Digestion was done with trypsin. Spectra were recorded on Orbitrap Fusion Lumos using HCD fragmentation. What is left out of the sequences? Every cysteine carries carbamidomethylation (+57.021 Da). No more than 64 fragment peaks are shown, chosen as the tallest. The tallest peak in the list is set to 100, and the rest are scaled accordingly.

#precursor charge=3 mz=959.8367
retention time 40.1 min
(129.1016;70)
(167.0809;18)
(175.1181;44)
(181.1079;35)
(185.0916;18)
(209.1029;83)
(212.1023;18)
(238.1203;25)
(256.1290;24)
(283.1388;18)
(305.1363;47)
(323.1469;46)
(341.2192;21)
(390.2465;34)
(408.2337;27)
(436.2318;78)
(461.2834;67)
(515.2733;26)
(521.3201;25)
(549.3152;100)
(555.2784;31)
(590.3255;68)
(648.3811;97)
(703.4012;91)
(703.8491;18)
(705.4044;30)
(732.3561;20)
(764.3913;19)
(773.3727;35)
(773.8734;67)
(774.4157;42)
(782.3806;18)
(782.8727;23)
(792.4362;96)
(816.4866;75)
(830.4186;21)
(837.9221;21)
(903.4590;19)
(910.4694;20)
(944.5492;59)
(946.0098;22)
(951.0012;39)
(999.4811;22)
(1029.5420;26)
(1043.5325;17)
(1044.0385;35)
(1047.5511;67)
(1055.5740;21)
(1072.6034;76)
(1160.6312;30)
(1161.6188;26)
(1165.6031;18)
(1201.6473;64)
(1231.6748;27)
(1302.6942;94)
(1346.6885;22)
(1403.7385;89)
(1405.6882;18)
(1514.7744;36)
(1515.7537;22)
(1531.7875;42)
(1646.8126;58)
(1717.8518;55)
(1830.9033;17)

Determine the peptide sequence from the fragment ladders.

In neutral form, the 3+ precursor at m/z 959.8367 has a mass of 2876.488 Da.

From the C-terminus, the y series, with water plus one proton (19.018) as its origin:
y1 175.1181: +156.1003 = R
y3 390.2465: +215.1284 = a gap, perhaps K + S
y4 461.2834: +71.0369 = A
y5 590.3255: +129.0421 = E
y6 703.4012: +113.0757 = L/I
y7 816.4866: +113.0854 = L/I
y8 944.5492: +128.0626 = Q
y9 1072.6034: +128.0542 = Q
y10 1201.6473: +129.0439 = E
y11 1302.6942: +101.0469 = T
y12 1403.7385: +101.0443 = T
y13 1531.7875: +128.0490 = Q
y14 1646.8126: +115.0251 = D
y15 1717.8518: +71.0392 = A
Gap between the last y ion and the whole peptide (MH+): 1159.64 = a stretch that the mass alone does not identify

With a proton (1.007) as the starting point, the b ladder from the N-terminus reads:
b2 209.1029: +208.0956 = a gap, perhaps A + H
b3 323.1469: +114.0440 = N
b4 436.2318: +113.0849 = L/I
b5 549.3152: +113.0834 = L/I
b6 648.3811: +99.0659 = V
b7 705.4044: +57.0233 = G
b8 792.4362: +87.0318 = S
b? 1047.5511: +255.1149 = a stretch that the mass alone does not identify
b? 1160.6312: +113.0801 = L/I
b? 1231.6748: +71.0436 = A
b? 1346.6885: +115.0137 = D

What the steps support is <gap 208.0956>NLLVGS<gap 255.1149>LADQTTEQQLLEA<gap 215.1284>R; they leave the rest open. Read L as L or I.

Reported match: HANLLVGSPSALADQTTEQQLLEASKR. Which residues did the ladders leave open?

208.0956 Da is HA, whose residues add up to 208.096.
255.1149 Da is PSA, whose residues add up to 255.122.
215.1284 Da is SK, whose residues add up to 215.127.
Whole peptide: calculated 2876.499 Da, measured 2876.488.

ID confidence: high
What each peak is: 167.0809 = internal-SP-H2O; 175.1181 = y1+; 181.1079 = a2+; 185.0916 = internal-SP; 209.1029 = b2+; 256.1290 = internal-PSA; 305.1363 = b3-H2O+; 323.1469 = b3+; 341.2192 = internal-NLL; 390.2465 = y3+; 408.2337 = a4+; 436.2318 = b4+; 461.2834 = y4+; 515.2733 = b11-H2O++; 521.3201 = a5+; 549.3152 = b5+; 555.2784 = internal-PSALAD; 590.3255 = y5+; 648.3811 = b6+; 703.4012 = y6+; 705.4044 = b7+; 774.4157 = b8-H2O+; 792.4362 = b8+; 816.4866 = y7+; 830.4186 = b17-NH3++; 903.4590 = b18++; 944.5492 = y8+; 1029.5420 = b11-H2O+; 1043.5325 = y19++; 1044.0385 = y19++ isotope; 1047.5511 = b11+; 1055.5740 = y9-NH3+; 1072.6034 = y9+; 1160.6312 = b12+; 1201.6473 = y10+; 1231.6748 = b13+; 1302.6942 = y11+; 1346.6885 = b14+; 1403.7385 = y12+; 1514.7744 = y13-NH3+; 1531.7875 = y13+; 1646.8126 = y14+; 1717.8518 = y15+